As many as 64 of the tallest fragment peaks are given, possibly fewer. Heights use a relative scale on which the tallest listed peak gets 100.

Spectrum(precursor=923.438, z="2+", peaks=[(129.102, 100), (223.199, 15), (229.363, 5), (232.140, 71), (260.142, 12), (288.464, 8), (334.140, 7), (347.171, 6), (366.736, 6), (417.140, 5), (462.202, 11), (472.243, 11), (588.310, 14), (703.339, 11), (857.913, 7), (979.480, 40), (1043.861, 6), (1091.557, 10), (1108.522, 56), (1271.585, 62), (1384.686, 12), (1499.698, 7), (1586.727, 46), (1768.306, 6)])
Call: MKSDLYEYIDAAVDGR
Reliability: confident, 99%
Mods: none
Chemical formula: C80H124N20O28S
Theoretical neutral mass: 1844.8615 Da
Share of listed intensity explained: 67%
Bond coverage: 11 of 15
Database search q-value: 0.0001
Source protein: Phosphoribosylamine--glycine ligase (purD, A0A060HHQ0)
Protein's organism: Nitrososphaera viennensis
Precursor neutral mass: 1844.861 Da
Fragment annotation: 232.140 -> y2, 260.142 -> b2, 347.171 -> b3, 462.202 -> b4, 588.310 -> y6, 703.339 -> y7, 857.913 -> y15++, 979.480 -> y9, 1108.522 -> y10, 1271.585 -> y11, 1384.686 -> y12, 1499.698 -> b13, 1586.727 -> y14

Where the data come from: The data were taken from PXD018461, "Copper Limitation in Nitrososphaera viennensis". Material from Nitrososphaera viennensis EN76 was analysed. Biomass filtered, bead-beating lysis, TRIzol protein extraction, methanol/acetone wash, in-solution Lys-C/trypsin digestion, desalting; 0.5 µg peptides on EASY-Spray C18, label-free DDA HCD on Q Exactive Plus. The sample was digested using trypsin. Source instrument: Q Exactive Plus. Fragments with a clear isotope pattern were recalculated as singly charged ions.